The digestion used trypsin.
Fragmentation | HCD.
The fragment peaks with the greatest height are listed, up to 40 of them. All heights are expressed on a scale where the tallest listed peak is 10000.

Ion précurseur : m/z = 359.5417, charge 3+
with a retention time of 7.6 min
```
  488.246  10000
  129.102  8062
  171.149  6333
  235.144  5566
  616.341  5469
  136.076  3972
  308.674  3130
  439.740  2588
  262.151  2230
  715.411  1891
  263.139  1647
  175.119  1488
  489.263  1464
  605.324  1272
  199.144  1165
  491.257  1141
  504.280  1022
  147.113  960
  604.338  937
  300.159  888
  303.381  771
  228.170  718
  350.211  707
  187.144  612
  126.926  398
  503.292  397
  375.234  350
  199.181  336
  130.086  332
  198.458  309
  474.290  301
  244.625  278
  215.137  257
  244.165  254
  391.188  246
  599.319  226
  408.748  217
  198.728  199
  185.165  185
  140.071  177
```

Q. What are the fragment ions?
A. {"imm Y": 136.08, "a(2)": 171.15, "y(1)": 175.12, "b(2)": 199.14, "int(VK)": 228.17, "int(VY-CO)": 235.14, "y(4)^2+": 244.63, "y(2)": 262.15, "int(VY)": 263.14, "y(5)-NH3^2+": 300.16, "y(5)^2+": 308.67, "y(7)^2+": 439.74, "y(4)": 488.25, "y(5)-NH3": 599.32, "y(5)": 616.34, "y(6)": 715.41}

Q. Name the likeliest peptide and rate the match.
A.
* VVYVKPESR (confident)

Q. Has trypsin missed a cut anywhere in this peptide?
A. It has none.

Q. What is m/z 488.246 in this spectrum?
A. m/z 488.246: y(4), the last 4 residues (PESR), charge 1+.